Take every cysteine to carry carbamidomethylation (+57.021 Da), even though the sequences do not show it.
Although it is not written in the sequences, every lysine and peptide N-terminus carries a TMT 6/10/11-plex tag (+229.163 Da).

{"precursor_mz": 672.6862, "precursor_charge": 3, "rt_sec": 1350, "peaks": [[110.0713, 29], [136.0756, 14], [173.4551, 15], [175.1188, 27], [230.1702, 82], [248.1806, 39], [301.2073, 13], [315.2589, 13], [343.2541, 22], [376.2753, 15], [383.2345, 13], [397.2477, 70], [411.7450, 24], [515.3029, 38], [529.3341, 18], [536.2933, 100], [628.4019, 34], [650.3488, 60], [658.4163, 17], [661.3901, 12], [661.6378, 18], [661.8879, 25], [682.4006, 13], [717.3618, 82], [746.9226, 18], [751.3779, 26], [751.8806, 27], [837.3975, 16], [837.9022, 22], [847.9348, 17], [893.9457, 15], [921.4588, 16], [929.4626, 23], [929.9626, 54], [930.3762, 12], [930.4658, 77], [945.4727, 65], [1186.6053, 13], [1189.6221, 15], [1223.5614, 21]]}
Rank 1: LGDSDIDYDKNFR (almost certain, 99%)
Mods: only the fixed ones | Elemental formula: C83[13C]8H140N20[15N]2O29 | Calculated mass: 2015.0366 Da | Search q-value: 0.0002 | Neutral mass: 2015.037 Da
Assigned peaks:
136.0756,immonium Y
175.1188,y1
230.1702,cleaved tag
315.2589,a1
343.2541,b1
397.2477,y4^2
515.3029,b3
536.2933,y6^2
650.3488,y8^2
717.3618,b5
751.3779,y10^2
751.8806,y10^2 13C
837.3975,y12^2
837.9022,y12^2 13C
847.9348,b11^2
945.4727,b7
1186.6053,y7
1223.5614,b9

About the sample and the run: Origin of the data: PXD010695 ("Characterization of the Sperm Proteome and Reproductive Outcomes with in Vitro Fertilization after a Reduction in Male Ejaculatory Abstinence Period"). The sample was sourced from Homo sapiens. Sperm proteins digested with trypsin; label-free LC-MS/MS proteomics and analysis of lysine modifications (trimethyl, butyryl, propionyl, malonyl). Conditions of this sample: material: sperm from semen; clinical group: normal. Proteolysis: trypsin. The peptide ions were fragmented by HCD; the mass spectrometer was Orbitrap Fusion.